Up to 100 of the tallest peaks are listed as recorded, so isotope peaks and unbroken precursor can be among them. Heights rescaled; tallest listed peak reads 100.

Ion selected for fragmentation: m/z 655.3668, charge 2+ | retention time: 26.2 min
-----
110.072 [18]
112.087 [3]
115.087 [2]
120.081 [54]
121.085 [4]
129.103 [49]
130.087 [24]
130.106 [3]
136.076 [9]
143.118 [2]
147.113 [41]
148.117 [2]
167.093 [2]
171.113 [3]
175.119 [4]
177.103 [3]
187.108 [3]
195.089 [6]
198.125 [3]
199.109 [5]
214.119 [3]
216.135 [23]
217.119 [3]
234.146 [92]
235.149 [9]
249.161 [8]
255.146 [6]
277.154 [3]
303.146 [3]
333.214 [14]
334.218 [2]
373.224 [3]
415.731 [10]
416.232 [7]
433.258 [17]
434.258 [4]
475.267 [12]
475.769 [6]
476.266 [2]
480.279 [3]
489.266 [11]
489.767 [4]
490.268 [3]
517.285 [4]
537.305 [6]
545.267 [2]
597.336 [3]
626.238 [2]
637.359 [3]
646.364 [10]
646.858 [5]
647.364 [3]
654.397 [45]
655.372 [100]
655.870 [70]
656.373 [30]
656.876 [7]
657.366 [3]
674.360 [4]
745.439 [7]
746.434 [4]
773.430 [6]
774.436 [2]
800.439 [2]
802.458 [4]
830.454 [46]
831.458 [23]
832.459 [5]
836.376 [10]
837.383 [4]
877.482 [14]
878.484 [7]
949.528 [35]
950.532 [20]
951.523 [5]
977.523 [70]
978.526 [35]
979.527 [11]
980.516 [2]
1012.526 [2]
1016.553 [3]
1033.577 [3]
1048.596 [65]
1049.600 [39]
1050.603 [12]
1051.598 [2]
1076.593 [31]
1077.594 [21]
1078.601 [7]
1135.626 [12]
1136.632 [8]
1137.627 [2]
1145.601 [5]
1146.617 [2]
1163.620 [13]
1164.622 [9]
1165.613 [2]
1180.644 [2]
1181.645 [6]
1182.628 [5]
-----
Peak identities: y1+ +K 147.113; y2+ +S 234.146; y3+ +V 333.214; y4+ +F 480.279; y5+ +G 537.305; y9+ 877.482; y10+ +R 1033.577; b2+ +LY 277.154; b3+ +R 433.258; b6+ +PGS 674.360; b7+ +V 773.430; b8+ +G 830.454; b8++ 415.731; b9+ +F 977.523; b9++ 489.266; b10+ +V 1076.593; b11+ +S 1163.620; y1-H2O+ 129.103; y1-NH3+ 130.087; y2-H2O+ 216.135; y2-NH3+ 217.119; y10-NH3+ 1016.553; b11-H2O+ 1145.601; a2+ 249.161; a7+ 745.439; a8+ 802.458; a9+ 949.528; a10+ 1048.596; a11+ 1135.626; p-H2O++ 646.364; p++ 655.372; int SV 187.108; immonium R-NH3 112.087; immonium F 120.081; immonium Y 136.076; immonium F 13C 121.085; y1-H2O+ 13C 130.106; y1+ 13C 148.117; y2+ 13C 235.149; y3+ 13C 334.218; b8++ 13C 416.232; b3+ 13C 434.258; b9++ 13C 489.767; b9++ 13C2 490.268; p++ 13C 655.870; p++ 13C2 656.373; p++ 13C3 656.876; b7+ 13C 774.436; b8+ 13C 831.458; b8+ 13C2 832.459; y9+ 13C 878.484; a9+ 13C 950.532; b9+ 13C 978.526; b9+ 13C2 979.527; a10+ 13C 1049.600; a10+ 13C2 1050.603; a10+ 13C3 1051.598; b10+ 13C 1077.594; b10+ 13C2 1078.601; a11+ 13C 1136.632; a11+ 13C2 1137.627; b11+ 13C 1164.622
Rank 1: LYRPGSVGFVSK, 0.99
Precursor mass error: +0.0 ppm
Matched intensity: 85%
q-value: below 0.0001
Observed mass: 1308.719 Da

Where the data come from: The proteins had been digested by trypsin. The fragments were produced by HCD.